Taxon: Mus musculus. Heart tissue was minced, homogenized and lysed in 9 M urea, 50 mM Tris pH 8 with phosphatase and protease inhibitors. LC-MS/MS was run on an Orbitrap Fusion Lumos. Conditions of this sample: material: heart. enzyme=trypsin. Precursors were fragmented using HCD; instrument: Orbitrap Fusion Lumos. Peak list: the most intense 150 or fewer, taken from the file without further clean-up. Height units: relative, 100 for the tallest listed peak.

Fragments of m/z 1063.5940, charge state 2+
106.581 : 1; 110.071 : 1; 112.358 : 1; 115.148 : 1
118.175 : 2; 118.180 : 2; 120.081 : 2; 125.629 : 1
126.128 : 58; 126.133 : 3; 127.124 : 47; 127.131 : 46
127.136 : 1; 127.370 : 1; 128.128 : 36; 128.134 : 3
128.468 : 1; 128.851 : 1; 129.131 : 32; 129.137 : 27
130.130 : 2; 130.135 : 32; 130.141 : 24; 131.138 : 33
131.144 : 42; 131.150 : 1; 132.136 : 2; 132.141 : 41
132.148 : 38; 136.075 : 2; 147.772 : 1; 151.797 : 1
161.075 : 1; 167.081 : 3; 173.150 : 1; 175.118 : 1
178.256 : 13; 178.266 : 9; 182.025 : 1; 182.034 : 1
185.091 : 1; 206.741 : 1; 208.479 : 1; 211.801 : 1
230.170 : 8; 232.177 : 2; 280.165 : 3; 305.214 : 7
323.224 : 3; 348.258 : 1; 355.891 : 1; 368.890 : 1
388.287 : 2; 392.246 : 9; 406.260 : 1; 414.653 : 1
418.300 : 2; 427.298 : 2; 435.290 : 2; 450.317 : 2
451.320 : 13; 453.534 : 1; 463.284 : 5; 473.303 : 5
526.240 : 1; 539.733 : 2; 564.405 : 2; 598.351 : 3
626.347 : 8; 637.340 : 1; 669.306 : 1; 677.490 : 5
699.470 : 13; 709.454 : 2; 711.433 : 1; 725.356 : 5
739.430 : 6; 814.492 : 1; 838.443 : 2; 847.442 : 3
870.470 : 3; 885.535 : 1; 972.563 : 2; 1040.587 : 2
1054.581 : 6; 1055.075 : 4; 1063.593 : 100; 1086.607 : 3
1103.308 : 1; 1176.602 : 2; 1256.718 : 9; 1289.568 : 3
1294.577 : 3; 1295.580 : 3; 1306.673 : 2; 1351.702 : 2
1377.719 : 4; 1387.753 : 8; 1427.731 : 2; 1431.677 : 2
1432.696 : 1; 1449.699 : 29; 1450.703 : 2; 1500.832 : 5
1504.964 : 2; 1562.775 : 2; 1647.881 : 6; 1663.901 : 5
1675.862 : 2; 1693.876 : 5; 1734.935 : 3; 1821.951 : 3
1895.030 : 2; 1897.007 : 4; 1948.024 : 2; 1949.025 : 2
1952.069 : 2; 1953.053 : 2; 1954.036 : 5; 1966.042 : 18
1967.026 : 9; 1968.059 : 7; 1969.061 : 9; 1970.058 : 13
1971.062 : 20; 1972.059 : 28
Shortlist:
1) (tmtpro)-SAYLMGLNSADLLK(tmtpro), carrying a sodium ion in place of a proton (+21.982 Da) at an undetermined site	very likely, 90%
Neutral mass: 2125.173 Da
Explained peaks:
* 126.128 = reporter ion
* 126.133 = reporter ion
* 127.124 = reporter ion
* 127.131 = reporter ion
* 127.136 = reporter ion
* 128.128 = reporter ion
* 128.134 = reporter ion
* 129.131 = reporter ion
* 129.137 = reporter ion
* 130.130 = reporter ion
* 130.135 = reporter ion
* 130.141 = reporter ion
* 131.138 = reporter ion
* 131.144 = reporter ion
* 131.150 = reporter ion
* 132.136 = reporter ion
* 132.141 = reporter ion
* 132.148 = reporter ion
* 136.075 = Y immonium
* 305.214 = intact tag
* 392.246 = b1
* 435.290 = a2
* 451.320 = y1
* 463.284 = b2
* 564.405 = y2
* 598.351 = a3
* 626.347 = b3
* 677.490 = y3
* 711.433 = a4
* 739.430 = b4
* 814.492 = y4
* 870.470 = b5
* 885.535 = y5
* 972.563 = y6
* 1040.587 = b7
* 1054.581 = parent-H2O²⁺
* 1055.075 = parent-H2O²⁺ iso1
* 1063.593 = parent²⁺
* 1086.607 = y7
* 1256.718 = y9
* 1387.753 = y10
* 1431.677 = b11-H2O
* 1449.699 = b11
* 1450.703 = b11 iso1
* 1500.832 = y11
* 1562.775 = b12
* 1663.901 = y12
* 1675.862 = b13
* 1734.935 = y13